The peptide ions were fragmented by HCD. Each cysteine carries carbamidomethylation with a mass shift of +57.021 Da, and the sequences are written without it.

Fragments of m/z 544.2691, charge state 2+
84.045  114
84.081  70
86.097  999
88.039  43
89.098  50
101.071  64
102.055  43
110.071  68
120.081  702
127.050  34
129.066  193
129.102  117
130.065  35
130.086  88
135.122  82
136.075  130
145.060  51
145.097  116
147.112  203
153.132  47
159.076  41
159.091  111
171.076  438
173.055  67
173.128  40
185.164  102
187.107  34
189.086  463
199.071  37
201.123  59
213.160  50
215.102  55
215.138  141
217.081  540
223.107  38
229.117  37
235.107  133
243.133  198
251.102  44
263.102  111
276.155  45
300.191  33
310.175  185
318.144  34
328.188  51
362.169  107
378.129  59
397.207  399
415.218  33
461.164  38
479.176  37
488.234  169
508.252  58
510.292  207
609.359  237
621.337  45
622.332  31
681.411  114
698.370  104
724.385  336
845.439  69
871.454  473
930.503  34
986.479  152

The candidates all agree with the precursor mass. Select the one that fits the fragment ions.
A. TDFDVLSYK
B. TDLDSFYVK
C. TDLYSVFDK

Selected: A, TDFDVLSYK. b and y ions matched to peaks: 10 for A, 4 for B and 4 for C.

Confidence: firm
Matched peaks: 84.081: imm. K-NH3; 86.097: imm. L/I; 88.039: imm. D; 120.081: imm. F; 129.102: y1-H2O; 130.086: y1-NH3; 136.075: imm. Y; 147.112: y1; 173.128: internal LS-CO; 185.164: internal VL-CO; 187.107: internal DV-CO; 189.086: a2; 199.071: b2-H2O; 201.123: internal LS; 213.160: internal VL; 215.102: internal DV; 217.081: b2; 223.107: internal SY-CO; 235.107: internal DF-CO; 251.102: internal SY; 263.102: internal DF; 300.191: internal VLS; 310.175: y2; 328.188: internal DVL; 362.169: internal FDV; 378.129: internal DFD; 397.207: y3; 415.218: internal DVLS; 461.164: b4-H2O; 479.176: b4; 510.292: y4; 609.359: y5; 724.385: y6; 871.454: y7; 986.479: y8